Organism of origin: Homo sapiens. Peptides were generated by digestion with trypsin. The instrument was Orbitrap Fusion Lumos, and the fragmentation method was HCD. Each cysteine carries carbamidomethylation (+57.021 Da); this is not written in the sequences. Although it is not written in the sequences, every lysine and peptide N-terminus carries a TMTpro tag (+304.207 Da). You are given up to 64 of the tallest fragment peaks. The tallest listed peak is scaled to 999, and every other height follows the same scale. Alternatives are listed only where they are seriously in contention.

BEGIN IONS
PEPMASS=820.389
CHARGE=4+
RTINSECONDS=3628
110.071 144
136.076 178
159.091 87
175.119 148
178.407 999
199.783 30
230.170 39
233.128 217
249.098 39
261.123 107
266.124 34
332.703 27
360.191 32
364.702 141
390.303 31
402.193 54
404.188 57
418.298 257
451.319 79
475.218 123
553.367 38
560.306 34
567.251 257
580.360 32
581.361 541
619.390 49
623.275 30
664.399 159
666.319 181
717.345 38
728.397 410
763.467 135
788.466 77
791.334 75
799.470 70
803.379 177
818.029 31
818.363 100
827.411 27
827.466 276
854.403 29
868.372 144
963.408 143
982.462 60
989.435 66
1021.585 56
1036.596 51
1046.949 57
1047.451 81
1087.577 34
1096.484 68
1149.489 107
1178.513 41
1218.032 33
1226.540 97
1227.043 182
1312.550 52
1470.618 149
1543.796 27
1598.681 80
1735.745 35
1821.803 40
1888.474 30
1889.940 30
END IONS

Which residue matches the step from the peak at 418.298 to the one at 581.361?
The match is tyrosine (Y): gap 163.063, residue mass 163.063.

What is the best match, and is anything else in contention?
{"LYM[+15.9949]VPYVDLEHQGTYWCHVYNDR": "99%"}

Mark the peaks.
y1 = 175.119, y3 = 404.188, y4 = 567.251, y5 = 666.319, y6 = 803.379, y6²⁺ = 402.193, y7 = 963.408, y8 = 1149.489, y9 = 1312.550, y11 = 1470.618, y12 = 1598.681, y13 = 1735.745, y13²⁺ = 868.372, y15²⁺ = 989.435, y16²⁺ = 1046.949, y17²⁺ = 1096.484, y19²⁺ = 1226.540, y19³⁺ = 818.029, b1 = 418.298, b2 = 581.361, b3 = 728.397, b4 = 827.466, b6 = 1087.577, b10 = 1543.796, y12-NH3²⁺ = 791.334, y19-NH3²⁺ = 1218.032, b3-CH4SO = 664.399, b4-CH4SO = 763.467, a1 = 390.303, a2 = 553.367, a4 = 799.470, int(PY-CO) = 233.128, int(PY) = 261.123, int(HQ) = 266.124, int(VPY) = 360.191, int(PYVD) = 475.218, int(PYVDLE) = 717.345, immonium H = 110.071, immonium Y = 136.076, immonium W = 159.091, y16²⁺ 13C = 1047.451, y19²⁺ 13C = 1227.043

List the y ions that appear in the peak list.
y1, y3, y4, y5, y6, y7, y8, y9, y11, y12, y13, y15, y16, y17 and y19.

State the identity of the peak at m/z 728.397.
m/z 728.397 is assigned as b3, that is, the first 3 residues (LYM), charge 1+.